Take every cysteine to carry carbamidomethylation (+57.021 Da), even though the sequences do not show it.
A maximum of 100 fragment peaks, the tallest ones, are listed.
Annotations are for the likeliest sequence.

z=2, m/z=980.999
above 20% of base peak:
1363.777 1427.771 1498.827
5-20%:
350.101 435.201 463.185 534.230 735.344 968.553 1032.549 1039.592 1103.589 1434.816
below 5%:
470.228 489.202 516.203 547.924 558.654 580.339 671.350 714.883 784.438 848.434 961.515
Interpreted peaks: 735.344 (y7); 848.434 (y8); 961.515 (y9); 1032.549 (y10); 1103.589 (y11); 1427.771 (y14); 1498.827 (y15); 350.101 (b3); 463.185 (b4); 534.230 (b5); 671.350 (y7-CH4SO); 968.553 (y10-CH4SO); 1039.592 (y11-CH4SO); 1363.777 (y14-CH4SO); 1434.816 (y15-CH4SO); 470.228 (b5-CH4SO); 516.203 (b5-H2O)
Call: M[Oxidation]SDIAPNLAALIGEM[Oxidation]VGAR (prob. 0.90)
PTMs: oxidation on M1 and oxidation on M15
Calculated monoisotopic mass: 1959.9758 Da
Explained intensity: 95%
Precursor neutral mass: 1959.983 Da
Order not shown by the fragments: M1-D3, P6-L8, G13-R19

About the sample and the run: The sample was taken from Arabidopsis thaliana. Experimental condition: strain: Col-0; time: 2.5 weeks growth; medium: soil, 16 hour photoperiod. The protein sample was treated with trypsin for digestion. Mass spectrometer used: Q Exactive.